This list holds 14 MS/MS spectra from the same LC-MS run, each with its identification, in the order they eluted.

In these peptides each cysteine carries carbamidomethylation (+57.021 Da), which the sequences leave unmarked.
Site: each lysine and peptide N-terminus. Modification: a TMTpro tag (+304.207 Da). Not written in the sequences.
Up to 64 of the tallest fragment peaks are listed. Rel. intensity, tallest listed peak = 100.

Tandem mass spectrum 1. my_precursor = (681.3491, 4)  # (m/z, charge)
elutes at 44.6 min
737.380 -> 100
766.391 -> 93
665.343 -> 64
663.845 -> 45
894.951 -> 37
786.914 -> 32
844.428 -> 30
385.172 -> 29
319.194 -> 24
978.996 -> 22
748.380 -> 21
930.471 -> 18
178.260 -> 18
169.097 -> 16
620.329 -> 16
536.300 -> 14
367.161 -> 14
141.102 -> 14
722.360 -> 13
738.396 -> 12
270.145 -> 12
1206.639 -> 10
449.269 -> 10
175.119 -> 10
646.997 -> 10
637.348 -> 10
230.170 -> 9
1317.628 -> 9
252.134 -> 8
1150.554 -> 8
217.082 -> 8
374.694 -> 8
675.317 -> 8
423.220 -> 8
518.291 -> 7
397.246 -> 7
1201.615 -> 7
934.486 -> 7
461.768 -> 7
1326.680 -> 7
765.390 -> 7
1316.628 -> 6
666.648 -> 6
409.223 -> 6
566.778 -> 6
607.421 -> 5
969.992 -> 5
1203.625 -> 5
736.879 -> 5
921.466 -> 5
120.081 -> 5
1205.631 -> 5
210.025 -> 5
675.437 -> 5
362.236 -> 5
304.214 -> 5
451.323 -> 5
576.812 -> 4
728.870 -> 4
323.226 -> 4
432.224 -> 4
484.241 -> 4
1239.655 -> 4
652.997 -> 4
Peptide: GSSETPATDVFSSTEEGEKR
Chance of being right: 99%
Formula: C102[13C]14H186N26[15N]4O44; Bonds covered: 17 of 19; Species: Mus musculus
Assigned peaks: 175.119 y1, 607.421 y2, 304.214 y2 2+, 397.246 y4 2+, 461.768 y5 2+, 576.812 y7 2+, 1239.655 y8, 620.329 y8 2+, 1326.680 y9, 663.845 y9 2+, 737.380 y10 2+, 786.914 y11 2+, 844.428 y12 2+, 894.951 y13 2+, 930.471 y14 2+, 978.996 y15 2+, 652.997 y15 3+, 362.236 b1, 449.269 b2, 536.300 b3, 665.343 b4, 766.391 b5, 934.486 b7, 1150.554 b9, 728.870 y10-NH3 2+, 921.466 y14-H2O 2+, 969.992 y15-H2O 2+, 518.291 b3-H2O, 748.380 b5-H2O, 637.348 a4, 738.396 a5, 141.102 int. PA-CO, 169.097 int. PA, 217.082 int. SE, 252.134 int. TPA-H2O, 270.145 int. TPA, 385.172 int. PATD, 484.241 int. PATDV, 120.081 imm. F

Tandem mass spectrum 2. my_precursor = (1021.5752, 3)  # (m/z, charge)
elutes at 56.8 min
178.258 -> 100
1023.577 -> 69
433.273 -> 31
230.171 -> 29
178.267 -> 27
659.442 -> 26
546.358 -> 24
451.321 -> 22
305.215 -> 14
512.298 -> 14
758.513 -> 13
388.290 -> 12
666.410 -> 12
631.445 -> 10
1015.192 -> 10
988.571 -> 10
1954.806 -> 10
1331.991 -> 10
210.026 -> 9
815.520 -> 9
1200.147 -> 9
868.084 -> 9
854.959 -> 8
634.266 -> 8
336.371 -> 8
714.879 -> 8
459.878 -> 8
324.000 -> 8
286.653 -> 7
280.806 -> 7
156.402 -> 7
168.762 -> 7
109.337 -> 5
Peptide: QLIVGVNKM(ox)DSTEPPYSQK
Chance of being right: 90%
Formula: C117[13C]21H227N27[15N]6O41S; Bonds covered: 7 of 18; Species: Mus musculus
Assigned peaks: 451.321 y1, 666.410 y3, 1023.577 y6, 512.298 y6 2+, 433.273 b1, 546.358 b2, 659.442 b3, 758.513 b4, 631.445 a3, 305.215 intact tag

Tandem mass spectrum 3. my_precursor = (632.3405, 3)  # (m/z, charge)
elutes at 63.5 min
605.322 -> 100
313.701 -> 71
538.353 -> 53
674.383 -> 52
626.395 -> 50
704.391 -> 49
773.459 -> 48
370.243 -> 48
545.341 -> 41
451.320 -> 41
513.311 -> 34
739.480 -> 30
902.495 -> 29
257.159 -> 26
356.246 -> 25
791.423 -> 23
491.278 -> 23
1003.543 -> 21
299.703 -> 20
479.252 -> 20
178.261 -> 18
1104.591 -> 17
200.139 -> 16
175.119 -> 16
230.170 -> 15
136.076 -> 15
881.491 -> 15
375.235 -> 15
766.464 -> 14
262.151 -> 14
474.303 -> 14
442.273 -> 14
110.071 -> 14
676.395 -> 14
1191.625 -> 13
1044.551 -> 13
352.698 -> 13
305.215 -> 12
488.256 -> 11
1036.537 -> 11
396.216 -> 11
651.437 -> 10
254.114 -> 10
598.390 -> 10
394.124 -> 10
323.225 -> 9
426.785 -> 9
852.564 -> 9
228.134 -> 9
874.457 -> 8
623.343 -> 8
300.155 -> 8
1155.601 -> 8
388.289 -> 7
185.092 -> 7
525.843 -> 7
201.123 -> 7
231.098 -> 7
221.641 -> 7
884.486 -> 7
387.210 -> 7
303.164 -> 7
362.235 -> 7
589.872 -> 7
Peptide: GENVSTTEVEAVLSR
Chance of being right: 99%
Formula: C73[13C]7H136N20[15N]2O30; Bonds covered: 14 of 14; Species: Mus musculus
Assigned peaks: 175.119 y1, 262.151 y2, 375.235 y3, 474.303 y4, 545.341 y5, 674.383 y6, 773.459 y7, 902.495 y8, 1003.543 y9, 1104.591 y10, 1191.625 y11, 362.235 b1, 491.278 b2, 605.322 b3, 704.391 b4, 791.423 b5, 884.486 y8-H2O, 874.457 b6-H2O, 676.395 a4, 300.155 int. VEA, 305.215 intact tag
Another precursor seems to contribute: HALIIYDDLSK (3+, m/z 632.71): 451.320 y1, 513.311 b2, 538.353 y2, 626.395 b3, 651.437 y3, 739.480 b4, 766.464 y4, 852.564 b5, 881.491 y5, 1044.551 y6

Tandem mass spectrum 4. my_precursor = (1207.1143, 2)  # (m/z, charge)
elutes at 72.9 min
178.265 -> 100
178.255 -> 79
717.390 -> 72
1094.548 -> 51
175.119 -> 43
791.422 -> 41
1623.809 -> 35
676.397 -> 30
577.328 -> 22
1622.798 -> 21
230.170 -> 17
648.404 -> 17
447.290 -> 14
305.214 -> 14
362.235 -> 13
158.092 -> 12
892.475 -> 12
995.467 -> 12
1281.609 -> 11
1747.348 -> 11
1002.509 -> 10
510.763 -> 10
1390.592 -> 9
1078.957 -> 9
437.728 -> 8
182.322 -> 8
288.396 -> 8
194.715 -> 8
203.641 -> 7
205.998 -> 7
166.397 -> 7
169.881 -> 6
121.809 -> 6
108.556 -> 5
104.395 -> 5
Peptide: GTGGVDTAAVADVYDISNIDR
Chance of being right: 90%
Formula: C96[13C]7H166N26[15N]2O38; Bonds covered: 9 of 20; Species: Mus musculus
Assigned peaks: 175.119 y1, 717.390 y6, 995.467 y8, 1094.548 y9, 1622.798 y15, 362.235 b1, 577.328 b4, 676.397 b5, 791.422 b6, 892.475 b7, 158.092 y1-NH3, 648.404 a5, 305.214 intact tag, 1623.809 y15 M+1

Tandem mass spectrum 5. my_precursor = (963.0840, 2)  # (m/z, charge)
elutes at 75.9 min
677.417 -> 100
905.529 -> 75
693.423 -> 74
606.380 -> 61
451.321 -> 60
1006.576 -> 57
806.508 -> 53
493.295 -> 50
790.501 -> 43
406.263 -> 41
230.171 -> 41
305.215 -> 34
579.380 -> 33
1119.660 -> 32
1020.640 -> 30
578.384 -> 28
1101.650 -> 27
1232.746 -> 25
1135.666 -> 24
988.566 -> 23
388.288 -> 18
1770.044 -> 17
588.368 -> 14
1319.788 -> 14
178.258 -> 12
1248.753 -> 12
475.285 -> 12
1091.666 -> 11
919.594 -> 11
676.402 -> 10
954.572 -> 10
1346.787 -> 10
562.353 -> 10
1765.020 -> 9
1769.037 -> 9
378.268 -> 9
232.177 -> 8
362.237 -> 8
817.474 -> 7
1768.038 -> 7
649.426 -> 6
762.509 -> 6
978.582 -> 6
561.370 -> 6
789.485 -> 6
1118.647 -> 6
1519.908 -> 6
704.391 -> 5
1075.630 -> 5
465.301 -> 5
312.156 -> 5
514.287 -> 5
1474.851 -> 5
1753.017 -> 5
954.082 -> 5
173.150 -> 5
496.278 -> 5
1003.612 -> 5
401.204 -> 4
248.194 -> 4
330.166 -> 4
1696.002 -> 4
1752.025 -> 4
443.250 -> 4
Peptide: TSIAIDTIINQK
Chance of being right: 99%
Formula: C73[13C]14H151N17[15N]4O26; Bonds covered: 11 of 11; Species: Mus musculus
Assigned peaks: 451.321 y1, 579.380 y2, 693.423 y3, 806.508 y4, 919.594 y5, 1020.640 y6, 1135.666 y7, 1248.753 y8, 1319.788 y9, 1519.908 y11, 406.263 b1, 493.295 b2, 606.380 b3, 677.417 b4, 790.501 b5, 905.529 b6, 1006.576 b7, 1119.660 b8, 1232.746 b9, 1346.787 b10, 1474.851 b11, 561.370 y2-H2O, 562.353 y2-NH3, 676.402 y3-NH3, 789.485 y4-NH3, 1003.612 y6-NH3, 1118.647 y7-NH3, 475.285 b2-H2O, 588.368 b3-H2O, 988.566 b7-H2O, 1101.650 b8-H2O, 378.268 a1, 465.301 a2, 578.384 a3, 649.426 a4, 762.509 a5, 978.582 a7, 1091.666 a8, 954.082 precursor-H2O 2+, 954.572 precursor-NH3 2+, 312.156 int. IDT-H2O, 330.166 int. IDT, 401.204 int. AIDT, 443.250 int. IDTI, 305.215 intact tag

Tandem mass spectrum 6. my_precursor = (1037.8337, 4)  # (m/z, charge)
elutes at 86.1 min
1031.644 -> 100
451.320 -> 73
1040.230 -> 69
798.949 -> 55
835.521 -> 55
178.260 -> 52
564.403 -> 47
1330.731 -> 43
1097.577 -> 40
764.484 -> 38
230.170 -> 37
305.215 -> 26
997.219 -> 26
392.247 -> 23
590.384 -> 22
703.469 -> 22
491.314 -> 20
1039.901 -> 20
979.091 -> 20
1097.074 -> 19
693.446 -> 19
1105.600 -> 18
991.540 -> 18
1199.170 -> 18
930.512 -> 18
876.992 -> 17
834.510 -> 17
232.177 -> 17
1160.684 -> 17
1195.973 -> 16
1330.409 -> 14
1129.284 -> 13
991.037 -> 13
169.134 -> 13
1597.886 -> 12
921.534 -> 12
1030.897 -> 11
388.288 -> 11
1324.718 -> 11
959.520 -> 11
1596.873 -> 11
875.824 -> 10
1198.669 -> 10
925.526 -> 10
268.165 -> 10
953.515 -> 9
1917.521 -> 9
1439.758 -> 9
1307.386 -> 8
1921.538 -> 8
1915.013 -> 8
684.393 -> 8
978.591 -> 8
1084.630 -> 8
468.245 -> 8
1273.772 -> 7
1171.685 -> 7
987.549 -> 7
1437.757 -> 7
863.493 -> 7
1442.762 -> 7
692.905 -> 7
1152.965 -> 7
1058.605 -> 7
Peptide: SVVLMSHLGRPDGVPMPDKYSLEPVAAELK
Chance of being right: 99%
Formula: C168[13C]21H310N40[15N]6O52S2; Bonds covered: 23 of 29; Species: Mus musculus
Assigned peaks: 451.320 y1, 564.403 y2, 693.446 y3, 764.484 y4, 835.521 y5, 1031.644 y7, 1160.684 y8, 1273.772 y9, 978.591 y12 2+, 1084.630 y14 2+, 1198.669 y16 2+, 1030.897 y23 3+, 1105.600 y25 3+, 392.247 b1, 491.314 b2, 590.384 b3, 703.469 b4, 834.510 b5, 921.534 b6, 1058.605 b7, 1171.685 b8, 692.905 b10 2+, 1596.873 b12, 798.949 b12 2+, 876.992 b14 2+, 925.526 b15 2+, 991.037 b16 2+, 1097.074 b18 2+, 875.824 b19 3+, 1039.901 b23 3+, 684.393 b10-NH3 2+, 268.165 int. PVA, 468.245 int. PVAAE, 305.215 intact tag, 991.540 b16 2+ M+1, 1040.230 b23 3+ M+1, 1097.577 b18 2+ M+1, 1199.170 y16 2+ M+1, 1597.886 b12 M+1

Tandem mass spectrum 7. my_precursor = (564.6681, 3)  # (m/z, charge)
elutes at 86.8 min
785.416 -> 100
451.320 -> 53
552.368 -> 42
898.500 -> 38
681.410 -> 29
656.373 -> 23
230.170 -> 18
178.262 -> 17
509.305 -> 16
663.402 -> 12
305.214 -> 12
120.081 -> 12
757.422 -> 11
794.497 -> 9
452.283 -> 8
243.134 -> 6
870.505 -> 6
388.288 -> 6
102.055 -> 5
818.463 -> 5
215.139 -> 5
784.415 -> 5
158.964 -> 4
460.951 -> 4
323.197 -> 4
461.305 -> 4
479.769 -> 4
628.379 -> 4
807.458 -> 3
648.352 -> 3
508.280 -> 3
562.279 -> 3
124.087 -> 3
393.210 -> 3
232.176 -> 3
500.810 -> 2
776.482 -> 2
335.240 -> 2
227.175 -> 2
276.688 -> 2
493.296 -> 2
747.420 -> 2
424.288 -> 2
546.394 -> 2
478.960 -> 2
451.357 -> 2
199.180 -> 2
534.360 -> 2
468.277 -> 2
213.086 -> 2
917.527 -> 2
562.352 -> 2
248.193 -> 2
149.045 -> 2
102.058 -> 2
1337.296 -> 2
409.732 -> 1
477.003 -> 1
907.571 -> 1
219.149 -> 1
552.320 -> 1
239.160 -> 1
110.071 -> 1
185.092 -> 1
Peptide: FGFEIIETK
Chance of being right: 99%
Formula: C68[13C]14H128N12[15N]4O21; Bonds covered: 8 of 8; Species: Mus musculus
Assigned peaks: 451.320 y1, 552.368 y2, 276.688 y2 2+, 681.410 y3, 794.497 y4, 907.571 y5, 452.283 b1, 509.305 b2, 656.373 b3, 785.416 b4, 898.500 b5, 534.360 y2-H2O, 663.402 y3-H2O, 776.482 y4-H2O, 424.288 a1, 628.379 a3, 757.422 a4, 870.505 a5, 199.180 int. II-CO, 215.139 int. EI-CO, 227.175 int. II, 243.134 int. EI, 102.055 imm. E, 120.081 imm. F, 305.214 intact tag

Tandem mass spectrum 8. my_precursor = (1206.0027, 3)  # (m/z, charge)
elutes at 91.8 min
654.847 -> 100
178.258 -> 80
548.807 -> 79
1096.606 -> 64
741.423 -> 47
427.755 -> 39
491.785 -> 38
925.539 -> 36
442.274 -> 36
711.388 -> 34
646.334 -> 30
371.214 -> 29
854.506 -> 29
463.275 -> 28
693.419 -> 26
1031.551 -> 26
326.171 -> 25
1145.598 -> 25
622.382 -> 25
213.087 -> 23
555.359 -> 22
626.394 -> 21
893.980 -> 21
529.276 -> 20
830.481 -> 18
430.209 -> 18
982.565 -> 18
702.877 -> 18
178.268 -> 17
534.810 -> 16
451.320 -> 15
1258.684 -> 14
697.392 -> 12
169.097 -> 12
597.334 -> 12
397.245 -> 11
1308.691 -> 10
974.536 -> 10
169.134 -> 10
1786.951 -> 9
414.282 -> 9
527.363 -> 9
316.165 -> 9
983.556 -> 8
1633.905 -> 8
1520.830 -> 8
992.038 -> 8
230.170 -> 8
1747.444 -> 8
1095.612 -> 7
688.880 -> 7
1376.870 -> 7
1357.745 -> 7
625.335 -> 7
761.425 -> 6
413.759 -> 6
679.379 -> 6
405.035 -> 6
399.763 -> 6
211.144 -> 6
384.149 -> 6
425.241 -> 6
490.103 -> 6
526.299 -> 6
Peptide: HIADLAGNPDLVLPVPAFNVINGGSHAGNK
Chance of being right: 99%
Formula: C150[13C]14H261N41[15N]4O46; Bonds covered: 23 of 29; Species: Mus musculus
Assigned peaks: 451.320 y1, 622.382 y3, 693.419 y4, 830.481 y5, 974.536 y7, 1031.551 y8, 1145.598 y9, 1258.684 y10, 1357.745 y11, 679.379 y11 2+, 1786.951 y15, 893.980 y15 2+, 992.038 y17 2+, 442.274 b1, 555.359 b2, 626.394 b3, 741.423 b4, 371.214 b4 2+, 854.506 b5, 427.755 b5 2+, 925.539 b6, 463.275 b6 2+, 982.565 b7, 491.785 b7 2+, 1096.606 b8, 548.807 b8 2+, 597.334 b9 2+, 1308.691 b10, 654.847 b10 2+, 711.388 b11 2+, 1520.830 b12, 646.334 b10-NH3 2+, 702.877 b11-NH3 2+, 414.282 a1, 527.363 a2, 169.097 int. PA, 211.144 int. LP, 213.087 int. PD, 316.165 int. PAF, 326.171 int. PDL, 384.149 int. GNPD, 425.241 int. PDLV, 430.209 int. PAFN, 529.276 int. PAFNV

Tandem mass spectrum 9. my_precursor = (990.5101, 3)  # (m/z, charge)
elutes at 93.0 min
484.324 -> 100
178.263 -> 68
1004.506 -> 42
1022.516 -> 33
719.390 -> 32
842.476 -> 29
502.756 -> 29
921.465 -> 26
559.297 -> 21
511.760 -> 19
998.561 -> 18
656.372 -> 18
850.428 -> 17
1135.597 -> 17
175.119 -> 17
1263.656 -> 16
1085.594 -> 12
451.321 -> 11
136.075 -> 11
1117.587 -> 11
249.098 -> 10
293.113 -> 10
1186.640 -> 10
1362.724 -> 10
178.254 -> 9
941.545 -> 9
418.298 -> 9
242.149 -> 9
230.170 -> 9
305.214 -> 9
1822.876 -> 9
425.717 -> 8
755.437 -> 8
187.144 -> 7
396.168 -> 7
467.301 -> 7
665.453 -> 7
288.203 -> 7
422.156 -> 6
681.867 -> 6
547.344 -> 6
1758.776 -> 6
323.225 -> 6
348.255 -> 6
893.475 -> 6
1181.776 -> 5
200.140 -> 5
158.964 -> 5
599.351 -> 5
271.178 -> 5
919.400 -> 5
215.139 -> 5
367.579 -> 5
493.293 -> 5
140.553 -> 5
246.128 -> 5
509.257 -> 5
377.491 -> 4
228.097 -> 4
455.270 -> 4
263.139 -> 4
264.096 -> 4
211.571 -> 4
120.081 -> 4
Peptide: LEGDMATIQVYEETSGVSVGDPVLR
Chance of being right: 99%
Formula: C122[13C]7H210N30[15N]2O45S; Bonds covered: 20 of 24; Species: Mus musculus
Assigned peaks: 175.119 y1, 288.203 y2, 484.324 y4, 599.351 y5, 656.372 y6, 755.437 y7, 842.476 y8, 941.545 y9, 998.561 y10, 1085.594 y11, 1186.640 y12, 418.298 b1, 547.344 b2, 719.390 b4, 850.428 b5, 921.465 b6, 1022.516 b7, 1135.597 b8, 1263.656 b9, 1362.724 b10, 271.178 y2-NH3, 467.301 y4-NH3, 1004.506 b7-H2O, 1117.587 b8-H2O, 893.475 a6, 187.144 int. TI-CO, 215.139 int. TI, 242.149 int. IQ, 263.139 int. VY, 293.113 int. YE, 422.156 int. YEE, 136.075 imm. Y, 305.214 intact tag

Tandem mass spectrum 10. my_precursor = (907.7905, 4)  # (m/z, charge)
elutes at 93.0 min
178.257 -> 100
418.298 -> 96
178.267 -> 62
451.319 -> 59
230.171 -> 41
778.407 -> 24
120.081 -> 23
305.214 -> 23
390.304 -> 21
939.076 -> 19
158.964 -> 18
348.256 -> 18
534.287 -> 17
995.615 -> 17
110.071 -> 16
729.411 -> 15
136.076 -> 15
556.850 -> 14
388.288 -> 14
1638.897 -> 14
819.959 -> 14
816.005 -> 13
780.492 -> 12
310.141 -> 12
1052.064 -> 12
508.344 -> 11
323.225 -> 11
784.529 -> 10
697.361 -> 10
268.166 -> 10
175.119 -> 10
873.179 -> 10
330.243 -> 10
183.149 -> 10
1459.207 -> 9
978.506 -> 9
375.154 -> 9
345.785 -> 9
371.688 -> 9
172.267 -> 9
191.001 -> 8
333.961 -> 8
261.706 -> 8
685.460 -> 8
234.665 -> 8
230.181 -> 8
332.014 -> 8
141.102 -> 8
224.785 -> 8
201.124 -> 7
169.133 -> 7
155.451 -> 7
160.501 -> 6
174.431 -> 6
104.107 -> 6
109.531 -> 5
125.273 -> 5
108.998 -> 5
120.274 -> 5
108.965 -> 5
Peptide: IPAVVVEKDAVFIPAGWDNDKK
Chance of being right: 90%
Formula: C144[13C]28H275N31[15N]8O44; Bonds covered: 9 of 21; Species: Mus musculus
Assigned peaks: 451.319 y1, 556.850 y4 2+, 1638.897 y9, 819.959 y9 2+, 418.298 b1, 685.460 b4, 784.529 b5, 780.492 b9 2+, 816.005 b10 2+, 939.076 b12 2+, 995.615 b13 2+, 390.304 a1, 268.166 int. PAV, 120.081 imm. F, 305.214 intact tag

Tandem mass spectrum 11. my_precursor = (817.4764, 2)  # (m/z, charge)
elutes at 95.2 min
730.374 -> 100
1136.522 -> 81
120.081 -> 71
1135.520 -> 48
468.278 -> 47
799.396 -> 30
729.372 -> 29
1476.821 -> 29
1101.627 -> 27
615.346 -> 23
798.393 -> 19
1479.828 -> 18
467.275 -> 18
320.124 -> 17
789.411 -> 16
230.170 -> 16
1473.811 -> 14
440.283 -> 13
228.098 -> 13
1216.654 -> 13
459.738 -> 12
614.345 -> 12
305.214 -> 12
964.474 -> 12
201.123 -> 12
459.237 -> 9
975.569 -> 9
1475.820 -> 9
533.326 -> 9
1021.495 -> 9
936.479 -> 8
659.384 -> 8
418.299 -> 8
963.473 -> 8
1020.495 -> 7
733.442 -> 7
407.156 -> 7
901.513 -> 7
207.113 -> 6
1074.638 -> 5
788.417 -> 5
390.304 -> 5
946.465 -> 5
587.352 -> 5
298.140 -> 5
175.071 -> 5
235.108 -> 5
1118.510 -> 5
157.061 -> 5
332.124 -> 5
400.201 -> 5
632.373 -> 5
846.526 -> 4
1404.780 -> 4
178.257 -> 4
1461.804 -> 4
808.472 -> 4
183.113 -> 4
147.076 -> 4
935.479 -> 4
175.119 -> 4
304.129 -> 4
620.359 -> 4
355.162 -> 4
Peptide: IDSILEVVQTGR
Chance of being right: 90%
Formula: C65[13C]7H125N17[15N]2O23; Bonds covered: 8 of 11; Species: Mus musculus
Assigned peaks: 175.119 y1, 659.384 y6, 901.513 y8, 1101.627 y10, 1216.654 y11, 418.299 b1, 533.326 b2, 620.359 b3, 733.442 b4, 846.526 b5, 975.569 b6, 1074.638 b7, 390.304 a1, 808.472 precursor-H2O 2+, 305.214 intact tag

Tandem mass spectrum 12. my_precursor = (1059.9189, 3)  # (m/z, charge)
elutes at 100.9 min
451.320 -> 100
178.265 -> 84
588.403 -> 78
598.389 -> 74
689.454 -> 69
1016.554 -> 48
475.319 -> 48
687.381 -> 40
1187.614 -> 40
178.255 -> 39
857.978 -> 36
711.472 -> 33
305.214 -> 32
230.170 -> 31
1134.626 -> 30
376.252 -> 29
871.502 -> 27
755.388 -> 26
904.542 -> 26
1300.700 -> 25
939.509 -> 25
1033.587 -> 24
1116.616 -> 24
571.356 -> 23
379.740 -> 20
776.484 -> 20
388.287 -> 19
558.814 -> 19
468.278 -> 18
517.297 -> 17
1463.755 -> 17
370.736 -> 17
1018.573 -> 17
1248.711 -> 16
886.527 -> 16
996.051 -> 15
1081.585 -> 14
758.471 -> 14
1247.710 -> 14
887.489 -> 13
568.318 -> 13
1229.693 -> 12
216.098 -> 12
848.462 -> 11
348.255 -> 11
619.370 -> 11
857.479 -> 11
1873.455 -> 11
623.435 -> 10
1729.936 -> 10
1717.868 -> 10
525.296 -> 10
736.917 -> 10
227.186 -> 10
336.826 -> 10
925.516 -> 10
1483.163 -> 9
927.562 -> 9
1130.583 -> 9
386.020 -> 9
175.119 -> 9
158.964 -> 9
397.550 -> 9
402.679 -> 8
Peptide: YTADGKEVLEYLGNPANYPVSIR
Chance of being right: 90%
Formula: C132[13C]14H227N31[15N]4O43; Bonds covered: 11 of 22; Species: Mus musculus
Assigned peaks: 175.119 y1, 571.356 y5, 848.462 y7, 1016.554 y9, 1187.614 y11, 1300.700 y12, 1463.755 y13, 468.278 b1, 755.388 b4, 687.381 b7 2+, 736.917 b8 2+, 857.978 b10 2+, 939.509 b11 2+, 996.051 b12 2+, 1081.585 b14 2+, 619.370 int. GKE, 305.214 intact tag

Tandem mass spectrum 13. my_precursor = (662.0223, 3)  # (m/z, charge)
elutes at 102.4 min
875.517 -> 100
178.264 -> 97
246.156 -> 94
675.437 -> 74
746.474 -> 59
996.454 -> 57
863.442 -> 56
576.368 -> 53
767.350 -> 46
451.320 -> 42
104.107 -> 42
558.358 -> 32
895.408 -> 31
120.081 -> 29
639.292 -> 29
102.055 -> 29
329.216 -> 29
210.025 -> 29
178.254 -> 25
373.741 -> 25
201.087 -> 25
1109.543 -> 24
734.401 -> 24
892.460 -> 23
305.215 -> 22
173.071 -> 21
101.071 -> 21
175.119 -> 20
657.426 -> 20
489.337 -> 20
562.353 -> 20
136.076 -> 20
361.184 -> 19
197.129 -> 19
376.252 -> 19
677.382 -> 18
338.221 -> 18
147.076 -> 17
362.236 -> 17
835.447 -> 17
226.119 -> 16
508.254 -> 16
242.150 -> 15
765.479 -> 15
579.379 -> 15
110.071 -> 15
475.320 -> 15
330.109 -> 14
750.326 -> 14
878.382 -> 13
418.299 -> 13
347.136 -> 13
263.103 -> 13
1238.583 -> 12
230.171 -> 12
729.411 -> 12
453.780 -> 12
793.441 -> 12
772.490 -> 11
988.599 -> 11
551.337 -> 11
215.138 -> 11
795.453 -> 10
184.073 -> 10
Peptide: ALSVAELTQQMFDAR
Chance of being right: 99%
Formula: C80[13C]7H143N21[15N]2O27S; Bonds covered: 14 of 14; Species: Mus musculus
Assigned peaks: 175.119 y1, 246.156 y2, 361.184 y3, 508.254 y4, 639.292 y5, 767.350 y6, 895.408 y7, 996.454 y8, 1109.543 y9, 1238.583 y10, 376.252 b1, 489.337 b2, 576.368 b3, 675.437 b4, 746.474 b5, 875.517 b6, 988.599 b7, 750.326 y6-NH3, 878.382 y7-NH3, 558.358 b3-H2O, 657.426 b4-H2O, 197.129 int. LT-H2O, 201.087 int. AE, 215.138 int. LT, 263.103 int. FD, 101.071 imm. Q, 102.055 imm. E, 120.081 imm. F, 305.215 intact tag

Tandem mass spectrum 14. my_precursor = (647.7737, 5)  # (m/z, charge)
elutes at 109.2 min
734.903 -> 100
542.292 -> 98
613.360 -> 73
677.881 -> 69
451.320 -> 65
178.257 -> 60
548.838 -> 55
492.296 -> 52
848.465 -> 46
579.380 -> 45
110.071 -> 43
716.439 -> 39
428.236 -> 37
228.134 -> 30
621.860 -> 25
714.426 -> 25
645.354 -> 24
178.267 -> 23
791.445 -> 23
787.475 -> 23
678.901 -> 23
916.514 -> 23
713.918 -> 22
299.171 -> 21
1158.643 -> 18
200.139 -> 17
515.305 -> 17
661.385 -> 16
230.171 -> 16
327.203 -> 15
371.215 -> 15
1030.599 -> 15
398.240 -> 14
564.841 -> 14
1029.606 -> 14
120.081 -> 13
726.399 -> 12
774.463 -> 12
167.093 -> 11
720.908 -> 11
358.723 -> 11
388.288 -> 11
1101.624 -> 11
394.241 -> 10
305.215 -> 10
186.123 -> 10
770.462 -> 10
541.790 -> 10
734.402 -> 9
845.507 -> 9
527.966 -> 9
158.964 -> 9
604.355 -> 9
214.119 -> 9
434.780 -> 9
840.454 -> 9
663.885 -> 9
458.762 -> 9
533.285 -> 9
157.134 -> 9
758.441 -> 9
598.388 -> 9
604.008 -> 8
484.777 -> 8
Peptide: MKDLEENLNIAINVIEAHQK
Chance of being right: 99%
Formula: C124[13C]21H243N31[15N]6O42S; Bonds covered: 17 of 19; Species: Mus musculus
Assigned peaks: 451.320 y1, 579.380 y2, 716.439 y3, 358.723 y3 2+, 787.475 y4, 394.241 y4 2+, 916.514 y5, 458.762 y5 2+, 1029.606 y6, 515.305 y6 2+, 564.841 y7 2+, 621.860 y8 2+, 713.918 y10 2+, 770.462 y11 2+, 434.780 b2 2+, 492.296 b3 2+, 548.838 b4 2+, 613.360 b5 2+, 677.881 b6 2+, 734.903 b7 2+, 791.445 b8 2+, 848.465 b9 2+, 604.355 b5-H2O 2+, 186.123 int. NV-CO, 200.139 int. NL-CO, 214.119 int. NV, 228.134 int. NL, 299.171 int. NIA, 327.203 int. INV, 398.240 int. AINV, 110.071 imm. H, 305.215 intact tag, 714.426 y10 2+ M+1

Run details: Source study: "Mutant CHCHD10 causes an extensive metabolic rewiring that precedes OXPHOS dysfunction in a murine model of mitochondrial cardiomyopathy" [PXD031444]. Species sampled: Mus musculus. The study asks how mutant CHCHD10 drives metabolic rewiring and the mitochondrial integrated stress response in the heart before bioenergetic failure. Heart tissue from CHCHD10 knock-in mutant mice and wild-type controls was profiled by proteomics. The sample: material: heart. Digestion: trypsin. Instrument: Orbitrap Fusion Lumos (fragmentation by HCD).